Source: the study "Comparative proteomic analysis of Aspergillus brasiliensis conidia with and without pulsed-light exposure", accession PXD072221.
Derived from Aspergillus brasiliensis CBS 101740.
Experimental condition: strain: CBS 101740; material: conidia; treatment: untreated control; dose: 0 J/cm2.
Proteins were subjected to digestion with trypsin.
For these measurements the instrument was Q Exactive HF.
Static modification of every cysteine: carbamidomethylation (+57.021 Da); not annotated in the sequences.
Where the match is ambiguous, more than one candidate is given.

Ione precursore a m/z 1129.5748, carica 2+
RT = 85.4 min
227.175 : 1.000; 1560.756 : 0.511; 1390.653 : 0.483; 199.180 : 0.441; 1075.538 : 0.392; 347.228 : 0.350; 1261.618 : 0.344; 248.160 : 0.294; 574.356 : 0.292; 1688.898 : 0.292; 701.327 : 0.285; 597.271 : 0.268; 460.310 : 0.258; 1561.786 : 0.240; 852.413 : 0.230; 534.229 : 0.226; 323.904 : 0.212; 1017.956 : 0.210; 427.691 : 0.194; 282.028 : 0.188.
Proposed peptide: ILIDNEGLEWDEAWNIVTK, very high
Molecular formula: C103H156N24O33 | Theoretical neutral mass: 2257.1267 Da | Mass error: +3.7 ppm | Share of listed intensity explained: 65% | Bond coverage: 9 of 18 | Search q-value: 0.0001
Peak annotations:
* 199.18 = a2
* 227.18 = b2
* 248.16 = y2
* 347.23 = y3
* 460.31 = y4
* 574.36 = y5
* 1075.54 = y9
* 1261.62 = y10
* 1390.65 = y11
* 1560.76 = y13